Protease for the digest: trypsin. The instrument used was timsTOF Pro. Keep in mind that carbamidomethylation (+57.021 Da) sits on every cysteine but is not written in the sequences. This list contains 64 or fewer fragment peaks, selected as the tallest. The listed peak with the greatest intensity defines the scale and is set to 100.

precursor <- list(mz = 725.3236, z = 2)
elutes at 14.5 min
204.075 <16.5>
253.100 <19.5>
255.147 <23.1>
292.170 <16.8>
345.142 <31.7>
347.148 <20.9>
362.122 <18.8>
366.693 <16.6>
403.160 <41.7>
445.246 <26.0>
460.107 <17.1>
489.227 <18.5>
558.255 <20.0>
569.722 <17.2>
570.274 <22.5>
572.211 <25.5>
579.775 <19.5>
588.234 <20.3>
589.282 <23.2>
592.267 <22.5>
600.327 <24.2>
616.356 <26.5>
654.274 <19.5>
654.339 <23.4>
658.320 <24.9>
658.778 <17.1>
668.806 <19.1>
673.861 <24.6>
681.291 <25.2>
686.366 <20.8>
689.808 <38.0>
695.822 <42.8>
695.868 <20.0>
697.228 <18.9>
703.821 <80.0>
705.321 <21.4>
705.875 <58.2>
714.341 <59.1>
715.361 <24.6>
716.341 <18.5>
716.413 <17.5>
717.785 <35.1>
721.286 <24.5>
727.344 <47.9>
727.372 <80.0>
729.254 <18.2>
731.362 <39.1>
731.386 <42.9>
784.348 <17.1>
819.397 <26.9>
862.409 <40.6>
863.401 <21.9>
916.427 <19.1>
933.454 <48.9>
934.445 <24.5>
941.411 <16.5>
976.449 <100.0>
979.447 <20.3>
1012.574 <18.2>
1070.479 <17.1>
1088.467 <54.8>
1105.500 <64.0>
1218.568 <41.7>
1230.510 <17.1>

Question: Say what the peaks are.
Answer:
445.246: y4
616.356: y5 +K(carb)
731.386: y6 +D
862.409: y7 +M
976.449: y8 +N
1105.500: y9 +E
1218.568: y10 +L
689.808: y11++ +C
588.234: b5
714.341: y6-NH3
1088.467: y9-NH3
681.291: y11-NH3++
204.075: a2
403.160: CLE internal

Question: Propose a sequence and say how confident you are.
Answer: ACLENMDK(carb)AAQR [90%]

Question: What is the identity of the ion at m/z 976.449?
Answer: It is y8 at m/z 976.449: the last 8 residues (NMDKAAQR), charge 1+.

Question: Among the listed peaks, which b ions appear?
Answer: b5.

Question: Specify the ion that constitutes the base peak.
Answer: Peak m/z 976.449 -> y8: the last 8 residues (NMDKAAQR), charge 1+.